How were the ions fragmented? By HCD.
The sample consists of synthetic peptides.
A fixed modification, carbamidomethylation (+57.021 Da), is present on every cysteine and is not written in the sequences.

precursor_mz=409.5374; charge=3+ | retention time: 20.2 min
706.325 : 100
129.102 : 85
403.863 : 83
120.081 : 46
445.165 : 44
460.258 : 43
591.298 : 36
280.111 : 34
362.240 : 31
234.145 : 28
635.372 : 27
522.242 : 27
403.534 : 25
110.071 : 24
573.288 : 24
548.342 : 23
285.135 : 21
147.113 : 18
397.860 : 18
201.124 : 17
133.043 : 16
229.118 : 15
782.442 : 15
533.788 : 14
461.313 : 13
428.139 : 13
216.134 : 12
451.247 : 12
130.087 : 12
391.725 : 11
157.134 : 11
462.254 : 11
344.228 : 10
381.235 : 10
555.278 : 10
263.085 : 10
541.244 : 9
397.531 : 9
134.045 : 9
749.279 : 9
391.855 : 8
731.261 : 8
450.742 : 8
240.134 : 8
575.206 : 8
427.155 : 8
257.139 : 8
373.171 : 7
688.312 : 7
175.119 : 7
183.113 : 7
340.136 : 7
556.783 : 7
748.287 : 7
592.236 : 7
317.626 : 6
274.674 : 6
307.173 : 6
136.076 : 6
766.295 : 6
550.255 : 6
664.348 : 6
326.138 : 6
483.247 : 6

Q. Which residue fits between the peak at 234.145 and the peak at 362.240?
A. A gap of 128.095 fits lysine (K), residue mass 128.095.

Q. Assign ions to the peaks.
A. 129.102 (y1-H2O), 403.863 (precursor-NH3³⁺), 120.081 (immonium F), 445.165 (b3), 460.258 (y8²⁺), 280.111 (a2), 362.240 (y3), 234.145 (y2), 635.372 (y6), 403.534 (precursor-H2O³⁺), 110.071 (immonium H), 548.342 (y5), 285.135 (internal-FH), 147.113 (y1), 133.043 (a1), 782.442 (y7), 533.788 (y9²⁺), 461.313 (y4), 216.134 (y2-H2O), 451.247 (y8-H2O²⁺), 130.087 (y1-NH3), 391.725 (y7²⁺), 344.228 (y3-H2O), 427.155 (b3-H2O), 257.139 (internal-FH-CO), 340.136 (b5²⁺), 748.287 (b6-H2O), 592.236 (b4), 274.674 (y5²⁺), 307.173 (y8³⁺), 766.295 (b6)

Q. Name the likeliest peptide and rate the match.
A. CFHFSSVKSK (almost certain)